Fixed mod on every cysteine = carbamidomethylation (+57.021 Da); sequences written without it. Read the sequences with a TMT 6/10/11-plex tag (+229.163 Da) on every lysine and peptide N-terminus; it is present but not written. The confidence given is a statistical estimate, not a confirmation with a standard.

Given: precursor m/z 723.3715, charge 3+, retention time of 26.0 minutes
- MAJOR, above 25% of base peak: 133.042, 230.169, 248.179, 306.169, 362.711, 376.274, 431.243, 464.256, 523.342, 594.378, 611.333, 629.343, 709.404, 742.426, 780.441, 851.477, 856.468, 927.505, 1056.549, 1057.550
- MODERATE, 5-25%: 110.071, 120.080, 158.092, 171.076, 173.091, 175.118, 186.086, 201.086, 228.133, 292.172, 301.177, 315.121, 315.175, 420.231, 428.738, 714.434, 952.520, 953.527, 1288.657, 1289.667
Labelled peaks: 376.274 y1+; 230.169 whole tag; 523.342 y2+; 629.343 b4+; 594.378 y3+; 742.426 b5+; 709.404 y4+; 431.243 b2+; 780.441 y5+; 856.468 b6+; 1057.550 b8+ isotope; 1056.549 b8+; 611.333 b4-H2O+; 927.505 b7+; 133.042 imm. C(cam); 851.477 y6+; 228.133 internal LN; 186.086 internal NA; 173.091 internal TA; 714.434 a5+; 120.080 imm. F; 201.086 internal AE; 158.092 internal NA-CO; 953.527 y7+ isotope; 952.520 y7+
Peptide matches: {"SNPTLNAECTAADAFK": "99%"}
Modified residues: only the fixed ones
Monoisotopic mass: 2167.0985 Da
Matched intensity: 75%
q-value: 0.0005
Termini: one end was not made by the enzyme
Residues the ladder does not order: S1-N2, P3-T4

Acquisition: The sample was obtained from Arabidopsis thaliana. Recorded for this sample: material: whole seedlings. The proteins were cleaved with trypsin. Spectra were recorded on Q Exactive using HCD fragmentation.